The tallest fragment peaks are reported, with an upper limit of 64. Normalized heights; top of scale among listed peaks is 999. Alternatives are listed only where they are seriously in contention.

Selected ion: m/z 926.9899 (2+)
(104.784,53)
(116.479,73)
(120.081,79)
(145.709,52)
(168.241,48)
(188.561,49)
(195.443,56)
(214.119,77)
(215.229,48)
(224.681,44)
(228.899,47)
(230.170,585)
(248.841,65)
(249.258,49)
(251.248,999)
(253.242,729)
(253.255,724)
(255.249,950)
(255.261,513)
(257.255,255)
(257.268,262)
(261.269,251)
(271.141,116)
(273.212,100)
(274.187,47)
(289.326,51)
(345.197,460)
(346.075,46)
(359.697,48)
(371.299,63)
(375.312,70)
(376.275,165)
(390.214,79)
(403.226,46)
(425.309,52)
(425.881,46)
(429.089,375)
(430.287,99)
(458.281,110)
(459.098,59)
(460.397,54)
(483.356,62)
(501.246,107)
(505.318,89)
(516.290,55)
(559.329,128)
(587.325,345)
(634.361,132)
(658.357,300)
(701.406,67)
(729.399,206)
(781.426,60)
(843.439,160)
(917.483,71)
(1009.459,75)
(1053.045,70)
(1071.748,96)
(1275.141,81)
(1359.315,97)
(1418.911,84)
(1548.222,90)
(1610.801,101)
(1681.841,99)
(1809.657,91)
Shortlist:
1. (+229.16)-DLEAANTQFEEK(+229.16) | confident, 99%
PTMs: a TMT 6/10/11-plex tag on the N-terminus and a TMT 6/10/11-plex tag on K12
Explained intensity: 28%
Bond coverage: 10 of 11
Organism: Cyprinodon variegatus
Ion assignments: y1 at 376.275, y2 at 505.318, y3 at 634.361, y4 at 781.426, b1 at 345.197, b2 at 458.281, b3 at 587.325, b4 at 658.357, b5 at 729.399, b6 at 843.439, a2 at 430.287, a3 at 559.329, a5 at 701.406, immonium F at 120.081, whole tag at 230.170

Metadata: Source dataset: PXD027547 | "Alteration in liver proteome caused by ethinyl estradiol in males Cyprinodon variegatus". The biological source of the sample is Cyprinodon variegatus. Recorded for this sample: run type: fraction series; material: liver; sex: male; TMT mix: 5 ethinyl estradiol 100 ng/L pools and 5 solvent control (DMSO) pools; time: 7 days exposure. Protease: trypsin. Which instrument? LTQ Orbitrap Elite.